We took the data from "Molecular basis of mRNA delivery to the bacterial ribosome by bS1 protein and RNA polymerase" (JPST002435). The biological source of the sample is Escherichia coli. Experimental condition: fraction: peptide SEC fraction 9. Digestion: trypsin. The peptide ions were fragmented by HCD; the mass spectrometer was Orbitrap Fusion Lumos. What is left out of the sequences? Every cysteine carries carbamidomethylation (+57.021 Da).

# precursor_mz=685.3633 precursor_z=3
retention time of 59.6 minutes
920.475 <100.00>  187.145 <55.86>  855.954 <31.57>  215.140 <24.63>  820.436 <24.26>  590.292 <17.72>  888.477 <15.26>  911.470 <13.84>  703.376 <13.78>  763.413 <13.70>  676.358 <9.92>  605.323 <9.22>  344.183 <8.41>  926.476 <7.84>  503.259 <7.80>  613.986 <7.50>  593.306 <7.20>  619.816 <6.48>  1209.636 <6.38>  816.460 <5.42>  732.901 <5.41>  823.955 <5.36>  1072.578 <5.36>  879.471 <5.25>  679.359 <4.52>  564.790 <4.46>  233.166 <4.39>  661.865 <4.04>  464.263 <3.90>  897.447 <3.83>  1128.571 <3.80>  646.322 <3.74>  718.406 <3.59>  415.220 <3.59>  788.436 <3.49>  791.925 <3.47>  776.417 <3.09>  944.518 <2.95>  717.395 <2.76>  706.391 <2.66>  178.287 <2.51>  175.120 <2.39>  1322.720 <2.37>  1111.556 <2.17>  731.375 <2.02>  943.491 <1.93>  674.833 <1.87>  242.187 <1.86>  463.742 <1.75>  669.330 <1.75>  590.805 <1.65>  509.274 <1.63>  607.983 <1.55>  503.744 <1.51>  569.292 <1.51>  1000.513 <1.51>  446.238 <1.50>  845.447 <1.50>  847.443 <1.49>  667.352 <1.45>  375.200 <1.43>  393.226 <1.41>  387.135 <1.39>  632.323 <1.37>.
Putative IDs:
1. TIEAGM[+15.9949]ILHQQLLSGAAER: 99%
PTMs: oxidation on M6
Bonds covered: 16 of 18
Protein: RNA polymerase-associated protein RapA (rapA, P60241)
Peaks accounted for: y17^2 (920.475), a2 (187.145), y16^2 (855.954), b2 (215.140), y15^2 (820.436), y6 (590.292), y17-64^2 (888.477), y17-18^2 (911.470), y7 (703.376), b12^2 (676.358), y11^2 (605.323), b3 (344.183), y5 (503.259), y17^3 (613.986), b11^2 (619.816), y11 (1209.636), y8 (816.460), b13^2 (732.901), y16-64^2 (823.955), y10 (1072.578), precursor-18^3 (679.359), y12^2 (661.865), y13^2 (718.406), b4 (415.220), y15-64^2 (788.436), y14^2 (791.925), b14^2 (776.417), y9 (944.518), y1 (175.120), y12 (1322.720), y4 (446.238), b8 (845.447), y16-17^2 (847.443), b12-18^2 (667.352), y3 (375.200)